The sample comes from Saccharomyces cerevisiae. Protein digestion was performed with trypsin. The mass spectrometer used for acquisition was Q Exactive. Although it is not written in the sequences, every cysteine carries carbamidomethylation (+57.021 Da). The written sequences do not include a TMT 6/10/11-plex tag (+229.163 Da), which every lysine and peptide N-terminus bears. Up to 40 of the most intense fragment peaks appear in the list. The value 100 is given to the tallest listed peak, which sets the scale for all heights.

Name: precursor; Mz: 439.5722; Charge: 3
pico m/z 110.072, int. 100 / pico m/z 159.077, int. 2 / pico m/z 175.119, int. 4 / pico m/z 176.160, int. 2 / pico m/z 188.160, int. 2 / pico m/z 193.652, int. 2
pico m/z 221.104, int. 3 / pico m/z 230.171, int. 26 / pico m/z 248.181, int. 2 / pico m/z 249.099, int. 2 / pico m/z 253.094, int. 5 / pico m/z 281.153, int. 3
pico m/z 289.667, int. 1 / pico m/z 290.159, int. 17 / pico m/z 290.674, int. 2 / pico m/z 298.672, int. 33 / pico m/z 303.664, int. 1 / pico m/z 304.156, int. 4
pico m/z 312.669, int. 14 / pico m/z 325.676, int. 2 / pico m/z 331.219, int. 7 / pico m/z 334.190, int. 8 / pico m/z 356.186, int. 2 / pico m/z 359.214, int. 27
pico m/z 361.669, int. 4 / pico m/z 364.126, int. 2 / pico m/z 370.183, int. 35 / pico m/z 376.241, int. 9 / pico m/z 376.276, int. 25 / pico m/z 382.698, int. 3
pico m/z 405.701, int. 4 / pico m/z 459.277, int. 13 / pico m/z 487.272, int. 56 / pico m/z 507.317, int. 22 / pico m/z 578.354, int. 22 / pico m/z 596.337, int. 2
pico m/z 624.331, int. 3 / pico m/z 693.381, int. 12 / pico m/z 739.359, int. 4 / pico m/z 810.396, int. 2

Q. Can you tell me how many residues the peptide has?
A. Length: 7 residues.

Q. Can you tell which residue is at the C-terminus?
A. Lysine [K].

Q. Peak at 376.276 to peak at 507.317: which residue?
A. Measured gap 131.041 versus residue mass 131.040: a match to methionine (M).

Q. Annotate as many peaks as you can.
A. y1 +K at 376.276, y2 +M at 507.317, y3 +A at 578.354, y4 +D at 693.381, b1 +E at 359.214, b2 +Q at 487.272, b3 +H at 624.331, b3^2+ at 312.669, b4 +D at 739.359, b4^2+ at 370.183, b5 +A at 810.396, b5^2+ at 405.701, b3-H2O^2+ at 303.664, b3-NH3^2+ at 304.156, b4-NH3^2+ at 361.669, a1 at 331.219, a2 at 459.277, a3 at 596.337, internal HD at 253.094, imm H at 110.072, tag ion at 230.171

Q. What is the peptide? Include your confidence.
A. EQHDAMK (99%)

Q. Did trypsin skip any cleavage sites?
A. No site was missed.

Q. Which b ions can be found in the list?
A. b1, b2, b3, b4 and b5.

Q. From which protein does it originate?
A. ATP synthase subunit alpha, mitochondrial (ATP1, P07251), residues 258 to 264.